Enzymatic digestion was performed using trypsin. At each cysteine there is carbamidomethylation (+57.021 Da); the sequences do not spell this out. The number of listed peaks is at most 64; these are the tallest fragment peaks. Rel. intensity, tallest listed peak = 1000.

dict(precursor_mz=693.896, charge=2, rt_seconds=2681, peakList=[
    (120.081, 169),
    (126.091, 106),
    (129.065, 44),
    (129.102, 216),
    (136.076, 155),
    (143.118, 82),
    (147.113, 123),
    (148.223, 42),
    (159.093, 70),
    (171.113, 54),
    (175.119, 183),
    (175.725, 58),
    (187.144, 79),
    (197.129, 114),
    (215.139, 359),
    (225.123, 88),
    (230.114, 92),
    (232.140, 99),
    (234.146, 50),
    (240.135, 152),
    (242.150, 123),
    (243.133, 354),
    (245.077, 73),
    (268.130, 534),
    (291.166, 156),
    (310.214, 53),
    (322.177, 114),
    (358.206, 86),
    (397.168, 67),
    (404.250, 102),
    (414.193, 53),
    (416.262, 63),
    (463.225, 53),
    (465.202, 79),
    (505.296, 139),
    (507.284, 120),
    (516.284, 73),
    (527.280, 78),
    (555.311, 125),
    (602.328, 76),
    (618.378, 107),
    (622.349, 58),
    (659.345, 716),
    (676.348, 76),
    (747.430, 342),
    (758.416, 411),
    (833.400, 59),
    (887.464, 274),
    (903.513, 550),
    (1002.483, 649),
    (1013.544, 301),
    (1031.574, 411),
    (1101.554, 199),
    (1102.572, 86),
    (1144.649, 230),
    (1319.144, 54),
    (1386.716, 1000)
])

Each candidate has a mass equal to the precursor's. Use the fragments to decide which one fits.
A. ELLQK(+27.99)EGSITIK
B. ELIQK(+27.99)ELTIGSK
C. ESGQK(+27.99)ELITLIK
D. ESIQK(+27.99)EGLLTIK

B fits best. b and y ions matched to peaks: 8 for A, 12 for B, 1 for C and 1 for D.

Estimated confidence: 0.90
Ions assigned: 147.11: y(1) +K, 234.15: y(2) +S, 291.17: y(3) +G, 404.25: y(4) +I, 505.30: y(5) +T, 618.38: y(6) +L, 747.43: y(7) +E, 903.51: y(8) +K(+27.99), 1031.57: y(9) +Q, 516.28: y(9)++, 1144.65: y(10) +I, 243.13: b(2) +EL, 129.10: y(1)-H2O, 1013.54: y(9)-H2O, 507.28: y(9)-H2O++, 225.12: b(2)-H2O, 622.35: b(5)-H2O, 215.14: a(2), 527.28: int IQK(+27.99)E